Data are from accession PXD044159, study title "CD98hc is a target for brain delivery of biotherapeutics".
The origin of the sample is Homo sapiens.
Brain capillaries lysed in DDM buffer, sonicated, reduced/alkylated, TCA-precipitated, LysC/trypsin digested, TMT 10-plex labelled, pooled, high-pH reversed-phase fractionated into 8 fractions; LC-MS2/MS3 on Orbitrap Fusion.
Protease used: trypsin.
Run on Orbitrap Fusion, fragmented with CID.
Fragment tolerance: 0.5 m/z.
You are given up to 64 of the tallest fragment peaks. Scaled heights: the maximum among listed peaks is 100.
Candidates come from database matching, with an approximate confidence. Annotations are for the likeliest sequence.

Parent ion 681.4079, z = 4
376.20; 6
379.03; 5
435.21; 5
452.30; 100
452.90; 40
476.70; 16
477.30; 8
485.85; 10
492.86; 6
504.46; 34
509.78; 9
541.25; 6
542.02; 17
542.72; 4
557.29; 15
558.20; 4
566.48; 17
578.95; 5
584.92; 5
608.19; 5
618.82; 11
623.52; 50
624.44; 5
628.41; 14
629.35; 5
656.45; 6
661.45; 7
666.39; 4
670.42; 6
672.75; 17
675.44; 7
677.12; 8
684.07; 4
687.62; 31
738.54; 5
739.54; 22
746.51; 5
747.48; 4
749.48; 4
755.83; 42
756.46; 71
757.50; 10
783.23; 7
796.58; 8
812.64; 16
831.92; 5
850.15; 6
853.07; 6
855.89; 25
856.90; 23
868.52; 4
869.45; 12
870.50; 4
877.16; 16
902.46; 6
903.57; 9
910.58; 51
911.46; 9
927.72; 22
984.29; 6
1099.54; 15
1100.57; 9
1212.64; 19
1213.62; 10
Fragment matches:
ion	m/z
y1	376.20
y4	903.57
y4 2+	452.30
y5 2+	509.78
y6 2+	566.48
y7 2+	623.52
y8 2+	687.62
y9 2+	755.83
y9 3+	504.46
y10 2+	812.64
y10 3+	542.02
y11 2+	877.16
y12 2+	927.72
y12 3+	618.82
b3	557.29
b4	628.41
b6	869.45
b7 2+	485.85
b8	1099.54
b9	1212.64
b10 2+	675.44
b11 2+	739.54
b12 2+	796.58
b13 2+	853.07
b14 2+	910.58
b3 M+1	558.20
b4 M+1	629.35
b6 M+1	870.50
b8 M+1	1100.57
b9 M+1	1213.62
Proposed peptide: [+229.1629]-DVLAQITELHQNLDGLK[+229.1629]K[+229.1629], 0.99
Mods: a TMT 6/10/11-plex tag on the N-terminus, a TMT 6/10/11-plex tag on K17 and a TMT 6/10/11-plex tag on K18
Formula: C113[13C]12H211N28[15N]3O35
Share of listed intensity explained: 63%
Bond coverage: 12 of 17
Protein match: Laminin subunit alpha-2 (LAMA2, P24043)
Residues: 2050-2067
Species: Homo sapiens
Neutral mass: 2721.602 Da
Residues whose order the peaks leave open: D1-L3, Q5-I6, G15-K17